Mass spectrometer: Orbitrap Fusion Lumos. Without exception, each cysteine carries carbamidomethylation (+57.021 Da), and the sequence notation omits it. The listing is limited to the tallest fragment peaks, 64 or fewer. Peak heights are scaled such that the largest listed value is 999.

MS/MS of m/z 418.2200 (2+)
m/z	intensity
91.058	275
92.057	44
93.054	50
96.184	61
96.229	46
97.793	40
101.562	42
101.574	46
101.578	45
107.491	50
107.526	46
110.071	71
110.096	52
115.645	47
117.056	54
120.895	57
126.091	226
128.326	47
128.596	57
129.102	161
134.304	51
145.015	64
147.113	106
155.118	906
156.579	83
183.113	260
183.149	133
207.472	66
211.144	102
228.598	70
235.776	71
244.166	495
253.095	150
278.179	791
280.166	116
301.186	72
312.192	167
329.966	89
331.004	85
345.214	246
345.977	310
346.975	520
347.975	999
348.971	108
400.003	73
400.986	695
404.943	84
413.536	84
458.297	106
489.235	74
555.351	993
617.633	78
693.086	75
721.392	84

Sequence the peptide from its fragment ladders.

Precursor (2+) at m/z 418.2200: neutral mass 834.425 Da.

y ladder, read from the C-terminal end, beginning with water plus a proton (19.018):
y1 147.113: +128.095 = K
y2 244.166: +97.053 = P
y3 345.214: +101.048 = T
y4 458.297: +113.083 = L/I
y5 555.351: +97.054 = P
The whole peptide (MH+) lies 280.08 above the last y ion, matching a gap, not read here

These steps get as far as (280.08 Da)PLTPK, leaving the gaps open. Each L may be isoleucine.

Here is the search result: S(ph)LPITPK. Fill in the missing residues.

S(ph)L weighs 280.082, for the gap of 280.08.
The peptide's calculated mass is 834.425 Da.

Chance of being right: 99%
Annotation: y1-H2O 129.102, y1 147.113, b2-H3PO4 183.113, y2 244.166, a2 253.095, y5^2 278.179, b3-H3PO4 280.166, int(PIT) 312.192, y3 345.214, y4 458.297, y5 555.351